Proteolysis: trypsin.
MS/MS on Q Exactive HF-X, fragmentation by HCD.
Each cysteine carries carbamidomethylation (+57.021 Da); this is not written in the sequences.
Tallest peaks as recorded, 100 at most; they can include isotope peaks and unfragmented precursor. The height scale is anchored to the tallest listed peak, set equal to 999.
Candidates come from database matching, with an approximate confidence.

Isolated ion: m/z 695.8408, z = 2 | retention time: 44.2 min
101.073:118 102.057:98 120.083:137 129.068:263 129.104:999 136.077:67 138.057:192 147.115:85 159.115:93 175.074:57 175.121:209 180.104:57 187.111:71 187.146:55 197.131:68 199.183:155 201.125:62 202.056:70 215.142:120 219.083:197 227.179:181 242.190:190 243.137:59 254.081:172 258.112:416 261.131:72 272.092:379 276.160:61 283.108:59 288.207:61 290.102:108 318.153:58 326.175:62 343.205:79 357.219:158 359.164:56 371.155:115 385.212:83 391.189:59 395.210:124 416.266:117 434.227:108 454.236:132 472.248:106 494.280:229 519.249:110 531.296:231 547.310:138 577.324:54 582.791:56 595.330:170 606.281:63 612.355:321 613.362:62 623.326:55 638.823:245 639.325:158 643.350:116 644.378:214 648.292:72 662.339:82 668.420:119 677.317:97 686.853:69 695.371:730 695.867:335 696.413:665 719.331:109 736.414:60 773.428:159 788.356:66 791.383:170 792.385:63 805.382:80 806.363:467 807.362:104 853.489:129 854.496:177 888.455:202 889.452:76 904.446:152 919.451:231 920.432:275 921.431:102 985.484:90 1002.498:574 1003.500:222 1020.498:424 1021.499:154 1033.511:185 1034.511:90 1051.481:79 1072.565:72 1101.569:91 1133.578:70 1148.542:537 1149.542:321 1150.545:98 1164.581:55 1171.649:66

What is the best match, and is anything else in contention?
1) DSSVNDEIDQLR (90%)

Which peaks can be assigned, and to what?
101.073 imm(Q), 102.057 imm(E), 175.074 a_2, 175.121 y_1, 272.092 b_3-H2O, 288.207 y_2, 290.102 b_3, 416.266 y_3, 531.296 y_4, 644.378 y_5, 773.428 y_6, 888.455 y_7, 889.452 y_7 isotope, 1002.498 y_8, 1003.500 y_8 isotope, 1101.569 y_9
Probably co-isolated: LKDLEEDIMQR, 2+, precursor 695.37. Ions: 242.190 b_2, 357.219 b_3, 434.227 y_3, 547.310 y_4, 662.339 y_5, 791.383 y_6, 920.432 y_7, 1033.511 y_8, 1148.542 y_9